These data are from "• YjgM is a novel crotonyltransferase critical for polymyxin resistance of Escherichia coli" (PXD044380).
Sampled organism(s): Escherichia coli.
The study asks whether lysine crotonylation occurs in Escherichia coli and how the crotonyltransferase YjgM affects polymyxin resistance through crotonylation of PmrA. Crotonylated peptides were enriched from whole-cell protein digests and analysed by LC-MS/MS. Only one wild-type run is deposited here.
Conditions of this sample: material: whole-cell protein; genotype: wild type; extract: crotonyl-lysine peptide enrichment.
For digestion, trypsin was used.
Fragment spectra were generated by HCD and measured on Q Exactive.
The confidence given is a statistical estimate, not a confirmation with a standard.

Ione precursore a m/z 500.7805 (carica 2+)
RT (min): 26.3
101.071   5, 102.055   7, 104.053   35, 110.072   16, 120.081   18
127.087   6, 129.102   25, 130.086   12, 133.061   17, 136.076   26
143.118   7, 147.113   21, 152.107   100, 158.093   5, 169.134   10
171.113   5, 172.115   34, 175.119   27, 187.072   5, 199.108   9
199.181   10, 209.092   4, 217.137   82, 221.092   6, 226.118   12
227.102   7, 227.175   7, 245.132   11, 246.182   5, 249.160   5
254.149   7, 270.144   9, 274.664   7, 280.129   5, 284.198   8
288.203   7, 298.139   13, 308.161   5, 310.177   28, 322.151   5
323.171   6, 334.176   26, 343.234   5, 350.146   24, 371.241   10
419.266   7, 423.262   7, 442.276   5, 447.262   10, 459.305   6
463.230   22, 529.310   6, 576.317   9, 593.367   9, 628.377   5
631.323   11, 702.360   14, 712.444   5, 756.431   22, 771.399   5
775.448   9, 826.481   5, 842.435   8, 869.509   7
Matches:
#1 MLYGLIYK (0.99)
Modifications: none; Chemical formula: C49H77N9O11S; Theoretical neutral mass: 999.5463 Da; Explained intensity: 38%; Bond coverage: 6 of 7; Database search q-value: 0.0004; Protein match: Putative glycosyltransferase WbbK (wbbK, P37751); Species: Escherichia coli; Order taken from the database: G4-L5
Ion assignments: 147.113: y1 | 310.177: y2 | 423.262: y3 | 593.367: y5 | 756.431: y6 | 869.509: y7 | 245.132: b2 | 129.102: y1-H2O | 130.086: y1-NH3 | 217.137: a2 | 284.198: int. GLI | 334.176: int. LYG | 447.262: int. LYGL | 104.053: imm M | 136.076: imm Y